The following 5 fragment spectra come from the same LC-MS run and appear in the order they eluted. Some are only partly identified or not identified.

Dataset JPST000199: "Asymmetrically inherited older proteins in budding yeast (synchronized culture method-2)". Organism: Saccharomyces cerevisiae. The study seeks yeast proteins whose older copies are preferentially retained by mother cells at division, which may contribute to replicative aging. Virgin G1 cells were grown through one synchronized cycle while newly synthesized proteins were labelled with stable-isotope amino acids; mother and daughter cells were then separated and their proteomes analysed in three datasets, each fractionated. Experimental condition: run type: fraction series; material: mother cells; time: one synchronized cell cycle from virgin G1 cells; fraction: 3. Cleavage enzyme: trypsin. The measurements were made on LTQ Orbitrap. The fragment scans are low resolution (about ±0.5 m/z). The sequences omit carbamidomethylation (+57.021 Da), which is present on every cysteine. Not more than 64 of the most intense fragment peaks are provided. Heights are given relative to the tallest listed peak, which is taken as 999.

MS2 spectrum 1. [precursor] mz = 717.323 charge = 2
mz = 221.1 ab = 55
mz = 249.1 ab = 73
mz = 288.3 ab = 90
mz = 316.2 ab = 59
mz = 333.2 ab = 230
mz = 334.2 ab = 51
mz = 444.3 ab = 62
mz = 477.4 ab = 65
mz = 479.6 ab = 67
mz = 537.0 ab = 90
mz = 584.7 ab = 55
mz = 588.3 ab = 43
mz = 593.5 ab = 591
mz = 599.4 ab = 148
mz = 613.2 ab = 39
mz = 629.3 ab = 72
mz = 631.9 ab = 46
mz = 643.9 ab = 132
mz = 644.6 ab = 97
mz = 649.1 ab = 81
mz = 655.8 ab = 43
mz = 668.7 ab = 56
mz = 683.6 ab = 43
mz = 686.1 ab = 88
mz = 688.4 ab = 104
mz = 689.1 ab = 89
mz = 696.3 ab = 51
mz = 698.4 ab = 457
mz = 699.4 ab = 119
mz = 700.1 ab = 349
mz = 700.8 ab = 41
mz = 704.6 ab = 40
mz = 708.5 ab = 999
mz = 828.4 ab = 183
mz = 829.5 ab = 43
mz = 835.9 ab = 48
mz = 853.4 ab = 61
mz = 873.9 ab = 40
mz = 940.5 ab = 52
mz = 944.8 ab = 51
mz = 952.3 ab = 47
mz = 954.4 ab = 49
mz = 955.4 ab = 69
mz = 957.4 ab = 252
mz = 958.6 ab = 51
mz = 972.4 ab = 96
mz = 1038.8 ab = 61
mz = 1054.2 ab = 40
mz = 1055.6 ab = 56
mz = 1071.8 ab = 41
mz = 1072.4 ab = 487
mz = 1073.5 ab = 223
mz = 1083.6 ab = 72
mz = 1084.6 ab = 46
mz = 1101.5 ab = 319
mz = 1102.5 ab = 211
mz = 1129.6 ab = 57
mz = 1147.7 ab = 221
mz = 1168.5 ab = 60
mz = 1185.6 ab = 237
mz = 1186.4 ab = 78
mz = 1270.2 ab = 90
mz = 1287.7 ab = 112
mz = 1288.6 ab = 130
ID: FTIDENDHEWK - 99%
Molecular formula: C64H88N16O22; Backbone bonds with an ion: 9 of 10; Stretches of unproven order: N6-D7
Explained peaks:
m/z 333.2: y(2) +WK
m/z 599.4: y(4) +HE
m/z 828.4: y(6) +ND
m/z 957.4: y(7) +E
m/z 1072.4: y(8) +D
m/z 537.0: y(8)++
m/z 1185.6: y(9) +I
m/z 593.5: y(9)++
m/z 643.9: y(10)++ +T
m/z 249.1: b(2) +FT
m/z 972.4: b(8)
m/z 1101.5: b(9) +E
m/z 1287.7: b(10) +W
m/z 644.6: b(10)++
m/z 316.2: y(2)-NH3
m/z 444.3: y(3)-H2O
m/z 696.3: y(5)-H2O
m/z 940.5: y(7)-NH3
m/z 1168.5: y(9)-NH3
m/z 588.3: b(5)-H2O
m/z 954.4: b(8)-H2O
m/z 955.4: b(8)-NH3
m/z 1083.6: b(9)-H2O
m/z 708.5: precursor-H2O++
m/z 829.5: y(6) M+1
m/z 958.6: y(7) M+1
m/z 1073.5: y(8) M+1
m/z 1084.6: b(9)-H2O M+1
m/z 1102.5: b(9) M+1
m/z 1186.4: y(9) M+1

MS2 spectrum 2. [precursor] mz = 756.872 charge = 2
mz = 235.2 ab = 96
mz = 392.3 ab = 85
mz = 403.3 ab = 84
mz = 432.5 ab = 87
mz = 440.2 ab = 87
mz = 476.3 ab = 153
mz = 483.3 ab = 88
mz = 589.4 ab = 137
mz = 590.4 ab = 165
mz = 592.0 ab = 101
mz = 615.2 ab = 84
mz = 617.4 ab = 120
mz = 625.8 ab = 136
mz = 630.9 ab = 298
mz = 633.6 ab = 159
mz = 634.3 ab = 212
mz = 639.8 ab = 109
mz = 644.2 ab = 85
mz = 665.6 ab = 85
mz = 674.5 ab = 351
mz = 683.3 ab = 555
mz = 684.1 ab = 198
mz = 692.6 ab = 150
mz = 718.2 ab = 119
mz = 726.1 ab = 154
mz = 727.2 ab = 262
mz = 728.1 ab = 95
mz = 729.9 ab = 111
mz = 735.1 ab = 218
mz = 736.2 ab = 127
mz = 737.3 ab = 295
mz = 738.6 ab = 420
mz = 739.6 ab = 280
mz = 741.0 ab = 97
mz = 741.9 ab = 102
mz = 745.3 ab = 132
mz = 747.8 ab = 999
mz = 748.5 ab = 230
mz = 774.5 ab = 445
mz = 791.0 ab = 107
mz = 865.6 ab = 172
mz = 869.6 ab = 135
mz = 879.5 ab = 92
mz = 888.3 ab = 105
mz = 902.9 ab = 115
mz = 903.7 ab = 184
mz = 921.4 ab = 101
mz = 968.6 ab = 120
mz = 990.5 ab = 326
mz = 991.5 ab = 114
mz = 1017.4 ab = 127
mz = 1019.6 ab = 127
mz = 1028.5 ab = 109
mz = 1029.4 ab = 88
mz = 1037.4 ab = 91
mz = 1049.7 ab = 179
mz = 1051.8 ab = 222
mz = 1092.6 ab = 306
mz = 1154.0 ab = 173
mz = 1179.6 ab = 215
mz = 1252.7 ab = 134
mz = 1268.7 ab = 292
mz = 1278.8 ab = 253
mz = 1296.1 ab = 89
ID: FPDYSEGQLSTLR - 99%
Molecular formula: C67H101N17O23; Backbone bonds with an ion: 7 of 12; Stretches of unproven order: D3-Y4, G7-Q8, S10-R13
Explained peaks:
m/z 476.3: y(4)
m/z 589.4: y(5) +L
m/z 774.5: y(7) +GQ
m/z 903.7: y(8) +E
m/z 990.5: y(9) +S
m/z 1268.7: y(11) +DY
m/z 683.3: y(12)++ +P
m/z 1037.4: b(9)
m/z 674.5: y(12)-H2O++
m/z 1019.6: b(9)-H2O
m/z 747.8: precursor-H2O++
m/z 991.5: y(9) M+1

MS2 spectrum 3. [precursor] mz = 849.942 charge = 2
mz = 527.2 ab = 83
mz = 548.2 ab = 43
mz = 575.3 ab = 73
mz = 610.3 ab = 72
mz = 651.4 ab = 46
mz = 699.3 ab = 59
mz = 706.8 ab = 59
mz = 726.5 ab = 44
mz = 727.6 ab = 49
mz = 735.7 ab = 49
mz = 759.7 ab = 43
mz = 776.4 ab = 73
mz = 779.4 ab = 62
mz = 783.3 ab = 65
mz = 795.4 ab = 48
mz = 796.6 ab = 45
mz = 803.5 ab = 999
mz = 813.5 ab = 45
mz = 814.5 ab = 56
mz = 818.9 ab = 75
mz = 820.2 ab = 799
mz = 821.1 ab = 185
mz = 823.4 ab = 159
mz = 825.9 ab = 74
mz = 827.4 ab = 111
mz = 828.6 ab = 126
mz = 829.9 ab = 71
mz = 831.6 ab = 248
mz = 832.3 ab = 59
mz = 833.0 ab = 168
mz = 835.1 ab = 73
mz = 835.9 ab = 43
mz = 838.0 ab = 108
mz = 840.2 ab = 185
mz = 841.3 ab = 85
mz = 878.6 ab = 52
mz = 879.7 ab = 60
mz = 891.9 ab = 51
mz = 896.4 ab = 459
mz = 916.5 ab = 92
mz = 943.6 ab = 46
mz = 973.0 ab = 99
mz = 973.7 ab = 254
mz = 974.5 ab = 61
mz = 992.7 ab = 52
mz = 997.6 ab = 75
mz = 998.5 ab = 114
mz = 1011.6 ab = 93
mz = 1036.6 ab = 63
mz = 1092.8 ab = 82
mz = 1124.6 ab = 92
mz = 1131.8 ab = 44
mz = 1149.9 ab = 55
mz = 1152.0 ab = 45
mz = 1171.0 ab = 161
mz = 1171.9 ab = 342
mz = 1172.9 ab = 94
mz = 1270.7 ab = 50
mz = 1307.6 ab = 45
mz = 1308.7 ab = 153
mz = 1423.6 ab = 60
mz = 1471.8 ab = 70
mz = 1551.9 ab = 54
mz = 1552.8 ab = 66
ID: not identified

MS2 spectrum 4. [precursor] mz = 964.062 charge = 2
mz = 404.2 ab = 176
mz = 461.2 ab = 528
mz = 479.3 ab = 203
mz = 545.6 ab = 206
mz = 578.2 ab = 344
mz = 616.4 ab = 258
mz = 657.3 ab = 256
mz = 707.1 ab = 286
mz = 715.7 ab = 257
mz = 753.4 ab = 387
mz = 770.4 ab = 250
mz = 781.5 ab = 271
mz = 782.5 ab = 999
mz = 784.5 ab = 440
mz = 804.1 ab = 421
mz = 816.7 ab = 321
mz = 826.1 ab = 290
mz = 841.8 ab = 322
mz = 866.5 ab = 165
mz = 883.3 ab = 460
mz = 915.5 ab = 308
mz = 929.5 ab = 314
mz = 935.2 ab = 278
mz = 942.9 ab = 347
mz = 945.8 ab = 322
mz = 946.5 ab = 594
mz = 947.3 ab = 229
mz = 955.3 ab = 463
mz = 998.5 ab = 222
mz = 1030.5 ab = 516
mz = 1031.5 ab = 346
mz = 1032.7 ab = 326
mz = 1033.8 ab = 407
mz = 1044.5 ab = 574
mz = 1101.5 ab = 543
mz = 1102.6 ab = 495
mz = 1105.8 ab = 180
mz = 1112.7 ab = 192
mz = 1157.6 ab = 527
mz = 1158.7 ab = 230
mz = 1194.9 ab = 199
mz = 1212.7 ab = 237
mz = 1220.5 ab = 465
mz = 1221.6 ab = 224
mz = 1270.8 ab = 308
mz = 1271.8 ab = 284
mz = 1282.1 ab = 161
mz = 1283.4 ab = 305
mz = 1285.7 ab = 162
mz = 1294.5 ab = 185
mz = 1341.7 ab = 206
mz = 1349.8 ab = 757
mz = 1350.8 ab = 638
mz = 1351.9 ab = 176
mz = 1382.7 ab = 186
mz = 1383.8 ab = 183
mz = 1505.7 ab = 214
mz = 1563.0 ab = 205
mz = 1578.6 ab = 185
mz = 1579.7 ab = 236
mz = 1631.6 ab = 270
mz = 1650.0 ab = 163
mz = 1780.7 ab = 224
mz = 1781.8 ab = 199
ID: NLTEQAIIDLTVATIAIK - 99%
Molecular formula: C86H151N21O28; Backbone bonds with an ion: 8 of 17; Stretches of unproven order: N1-Q5, L10-T11, T14-K18
Explained peaks:
m/z 616.4: y(6)
m/z 929.5: y(9) +LTV
m/z 1044.5: y(10) +D
m/z 1157.6: y(11) +I
m/z 1270.8: y(12) +I
m/z 1341.7: y(13) +A
m/z 657.3: b(6)
m/z 770.4: b(7) +I
m/z 883.3: b(8) +I
m/z 998.5: b(9) +D
m/z 1212.7: b(11) +LT
m/z 1382.7: b(13) +VA
m/z 866.5: b(8)-NH3
m/z 1579.7: b(15)-NH3
m/z 955.3: precursor-H2O++
m/z 1158.7: y(11) M+1
m/z 1271.8: y(12) M+1
m/z 1383.8: b(13) M+1

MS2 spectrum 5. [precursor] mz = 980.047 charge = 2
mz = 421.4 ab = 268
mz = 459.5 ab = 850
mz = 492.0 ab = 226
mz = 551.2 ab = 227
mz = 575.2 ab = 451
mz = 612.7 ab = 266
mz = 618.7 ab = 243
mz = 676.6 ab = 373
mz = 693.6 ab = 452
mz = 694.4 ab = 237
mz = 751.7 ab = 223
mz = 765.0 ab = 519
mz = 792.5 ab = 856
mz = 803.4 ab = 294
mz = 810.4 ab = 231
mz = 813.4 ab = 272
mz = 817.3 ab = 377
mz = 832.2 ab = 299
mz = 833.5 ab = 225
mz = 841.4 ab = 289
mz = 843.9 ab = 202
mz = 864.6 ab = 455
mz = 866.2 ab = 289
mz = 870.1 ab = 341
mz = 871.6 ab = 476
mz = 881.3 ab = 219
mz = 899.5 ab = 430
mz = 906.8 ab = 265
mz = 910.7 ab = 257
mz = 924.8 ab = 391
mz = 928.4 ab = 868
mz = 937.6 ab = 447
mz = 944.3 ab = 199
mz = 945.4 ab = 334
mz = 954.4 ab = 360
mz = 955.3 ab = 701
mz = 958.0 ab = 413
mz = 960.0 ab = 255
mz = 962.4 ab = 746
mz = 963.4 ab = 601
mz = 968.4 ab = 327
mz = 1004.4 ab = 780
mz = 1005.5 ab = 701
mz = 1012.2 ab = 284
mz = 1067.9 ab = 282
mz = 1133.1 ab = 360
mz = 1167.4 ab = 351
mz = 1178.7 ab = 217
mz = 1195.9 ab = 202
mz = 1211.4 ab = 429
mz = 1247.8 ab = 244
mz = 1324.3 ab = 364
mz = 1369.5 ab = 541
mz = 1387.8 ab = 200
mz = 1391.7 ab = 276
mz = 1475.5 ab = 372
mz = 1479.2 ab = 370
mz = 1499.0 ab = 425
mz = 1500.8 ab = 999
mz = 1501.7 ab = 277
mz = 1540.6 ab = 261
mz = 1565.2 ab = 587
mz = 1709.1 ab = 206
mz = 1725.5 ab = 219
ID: NSIVEALIDIVSFVPQSK - 60%
Explained peaks:
m/z 792.5: y(7)
m/z 1004.4: y(9) +IV
m/z 955.3: b(9)
m/z 1500.8: b(14)
m/z 551.2: y(10)-H2O++
m/z 1501.7: b(14) M+1